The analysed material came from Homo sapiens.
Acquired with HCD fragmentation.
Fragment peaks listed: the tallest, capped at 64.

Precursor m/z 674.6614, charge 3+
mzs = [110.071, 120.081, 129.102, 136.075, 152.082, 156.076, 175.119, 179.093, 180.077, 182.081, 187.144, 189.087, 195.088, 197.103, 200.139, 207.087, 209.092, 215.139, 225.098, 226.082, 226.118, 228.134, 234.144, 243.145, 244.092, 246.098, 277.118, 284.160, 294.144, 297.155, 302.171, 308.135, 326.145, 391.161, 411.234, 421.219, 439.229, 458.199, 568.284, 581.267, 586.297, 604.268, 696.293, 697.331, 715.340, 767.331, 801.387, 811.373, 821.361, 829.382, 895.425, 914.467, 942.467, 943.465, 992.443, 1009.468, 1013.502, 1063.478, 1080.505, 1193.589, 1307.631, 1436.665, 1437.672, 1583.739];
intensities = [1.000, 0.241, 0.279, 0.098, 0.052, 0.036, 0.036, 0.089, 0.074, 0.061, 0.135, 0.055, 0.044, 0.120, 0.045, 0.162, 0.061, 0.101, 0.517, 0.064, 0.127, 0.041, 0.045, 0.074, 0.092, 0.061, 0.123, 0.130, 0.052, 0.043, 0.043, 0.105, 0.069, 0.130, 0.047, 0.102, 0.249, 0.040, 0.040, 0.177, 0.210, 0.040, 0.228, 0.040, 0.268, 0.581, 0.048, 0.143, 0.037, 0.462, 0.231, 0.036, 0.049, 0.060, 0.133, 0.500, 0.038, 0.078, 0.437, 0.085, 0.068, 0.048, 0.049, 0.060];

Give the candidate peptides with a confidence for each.
HSTIFENLANKADRDQY
Conf.: 0.99

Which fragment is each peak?
110.07 → H immonium
120.08 → F immonium
136.08 → Y immonium
182.08 → y1
187.14 → int TI-CO
189.09 → int ST
197.10 → a2
200.14 → int KA
207.09 → b2-H2O
215.14 → int TI
225.10 → b2
226.08 → int EN-H2O
228.13 → int NL
243.15 → int NK
244.09 → int EN
277.12 → int FE
284.16 → int STI-H2O
302.17 → int STI
308.14 → b3-H2O
326.15 → b3
391.16 → int FEN
411.23 → a4
421.22 → b4-H2O
439.23 → b4
458.20 → int ADRD
568.28 → b5-H2O
581.27 → y4
586.30 → b5
696.29 → y5
697.33 → b6-H2O
715.34 → b6
767.33 → y6
801.39 → a7
811.37 → b7-H2O
829.38 → b7
895.43 → y7
914.47 → a8
942.47 → b8
992.44 → y8-NH3
1009.47 → y8
1013.50 → b9
1063.48 → y9-NH3
1080.51 → y9
1193.59 → y10
1307.63 → y11
1436.67 → y12
1437.67 → y12 M+1
1583.74 → y13

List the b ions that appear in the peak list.
b2, b3, b4, b5, b6, b7, b8 and b9.

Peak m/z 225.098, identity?
m/z 225.098, ion b2, the first 2 residues (HS), charge 1+.

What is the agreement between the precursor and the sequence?
The calculated m/z is 674.6607, so the error is +1.0 ppm.

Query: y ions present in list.
y1, y4, y5, y6, y7, y8, y9, y10, y11, y12 and y13.